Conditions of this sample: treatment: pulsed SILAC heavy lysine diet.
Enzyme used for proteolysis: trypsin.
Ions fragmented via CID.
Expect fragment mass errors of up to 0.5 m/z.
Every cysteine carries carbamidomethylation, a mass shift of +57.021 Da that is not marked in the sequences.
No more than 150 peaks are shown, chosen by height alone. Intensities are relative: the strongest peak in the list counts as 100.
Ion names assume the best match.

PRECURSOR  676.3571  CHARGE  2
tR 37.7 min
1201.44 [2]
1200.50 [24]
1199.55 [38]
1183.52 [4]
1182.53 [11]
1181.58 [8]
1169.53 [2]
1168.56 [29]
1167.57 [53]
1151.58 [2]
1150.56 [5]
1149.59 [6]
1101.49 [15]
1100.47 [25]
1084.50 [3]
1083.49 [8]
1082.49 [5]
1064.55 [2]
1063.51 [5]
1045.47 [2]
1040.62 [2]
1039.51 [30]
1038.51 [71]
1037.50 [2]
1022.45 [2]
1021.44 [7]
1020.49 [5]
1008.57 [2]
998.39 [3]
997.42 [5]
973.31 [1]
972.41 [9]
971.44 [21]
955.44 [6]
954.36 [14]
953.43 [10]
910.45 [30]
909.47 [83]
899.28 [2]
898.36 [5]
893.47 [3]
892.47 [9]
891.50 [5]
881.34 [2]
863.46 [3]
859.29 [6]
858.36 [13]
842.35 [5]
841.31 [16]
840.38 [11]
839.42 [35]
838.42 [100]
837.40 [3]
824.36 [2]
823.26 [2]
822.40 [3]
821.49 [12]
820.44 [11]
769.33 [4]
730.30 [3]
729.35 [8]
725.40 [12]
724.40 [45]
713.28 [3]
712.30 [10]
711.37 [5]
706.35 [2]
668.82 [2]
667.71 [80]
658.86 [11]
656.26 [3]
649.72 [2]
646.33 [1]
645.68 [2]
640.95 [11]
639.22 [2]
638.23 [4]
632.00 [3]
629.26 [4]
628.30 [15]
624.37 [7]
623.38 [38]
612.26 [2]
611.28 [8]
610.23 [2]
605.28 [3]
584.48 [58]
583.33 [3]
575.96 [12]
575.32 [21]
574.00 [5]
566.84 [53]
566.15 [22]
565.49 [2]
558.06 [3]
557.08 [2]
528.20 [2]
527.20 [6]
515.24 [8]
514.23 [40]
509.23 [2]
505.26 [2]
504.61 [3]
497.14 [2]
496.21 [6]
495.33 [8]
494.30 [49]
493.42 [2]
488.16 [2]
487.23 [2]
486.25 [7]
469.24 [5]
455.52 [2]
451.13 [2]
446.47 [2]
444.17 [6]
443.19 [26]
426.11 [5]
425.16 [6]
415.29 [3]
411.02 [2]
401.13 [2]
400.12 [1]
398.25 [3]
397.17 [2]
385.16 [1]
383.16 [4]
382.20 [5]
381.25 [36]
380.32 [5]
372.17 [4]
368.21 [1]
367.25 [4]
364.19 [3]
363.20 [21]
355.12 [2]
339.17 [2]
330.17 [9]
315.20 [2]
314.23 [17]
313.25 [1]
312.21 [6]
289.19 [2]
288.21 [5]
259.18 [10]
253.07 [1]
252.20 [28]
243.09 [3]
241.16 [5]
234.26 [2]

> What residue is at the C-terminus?
Lysine, i.e. K.

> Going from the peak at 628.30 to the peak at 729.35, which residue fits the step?
Taking the difference yields 101.05, in agreement with threonine (T), residue mass 101.05.

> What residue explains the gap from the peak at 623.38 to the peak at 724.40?
The difference is 101.02, which corresponds to threonine (T), residue mass 101.05.

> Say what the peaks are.
234.26 y2-H2O | 252.20 y2 | 314.23 b3 | 363.20 y3-H2O or y6++ | 381.25 y3 | 382.20 y3 iso1 | 415.29 a4 | 425.16 b4-H2O | 443.19 b4 | 444.17 b4 iso1 | 486.25 a5 | 494.30 y4 | 495.33 y4 iso1 | 514.23 b5 | 515.24 b5 iso1 | 575.32 y10-H2O++ | 584.48 y10++ | 611.28 b6-NH3 | 612.26 b6-NH3 iso1 | 623.38 y5 | 624.37 y5 iso1 | 628.30 b6 | 629.26 b6 iso1 | 640.95 y11++ | 667.71 parent-H2O++ | 706.35 y6-H2O | 711.37 b7-H2O | 712.30 b7-NH3 | 713.28 b7-NH3 iso1 | 724.40 y6 | 725.40 y6 iso1 | 729.35 b7 | 730.30 b7 iso1 | 820.44 y7-H2O | 838.42 y7 | 839.42 y7 iso1 | 841.31 b8-NH3 | 842.35 b8-NH3 iso1 | 858.36 b8 | 859.29 b8 iso1 | 891.50 y8-H2O | 892.47 y8-NH3 | 893.47 y8-NH3 iso1 | 909.47 y8 | 910.45 y8 iso1 | 953.43 b9-H2O | 954.36 b9-NH3 | 955.44 b9-NH3 iso1 | 971.44 b9 | 972.41 b9 iso1 | 1020.49 y9-H2O | 1038.51 y9 | 1039.51 y9 iso1 | 1082.49 b10-H2O | 1083.49 b10-NH3 | 1084.50 b10-NH3 iso1 | 1100.47 b10 | 1101.49 b10 iso1 | 1149.59 y10-H2O | 1167.57 y10 | 1168.56 y10 iso1 | 1181.58 b11-H2O | 1182.53 b11-NH3 | 1183.52 b11-NH3 iso1 | 1199.55 b11 | 1200.50 b11 iso1

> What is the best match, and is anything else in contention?
  ALEEANTELEVK(+6) | 99%

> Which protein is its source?
Keratin, type I cytoskeletal 14 (Krt14, Q61781), residues 141 to 152 (other genes whose proteins hold it: 2).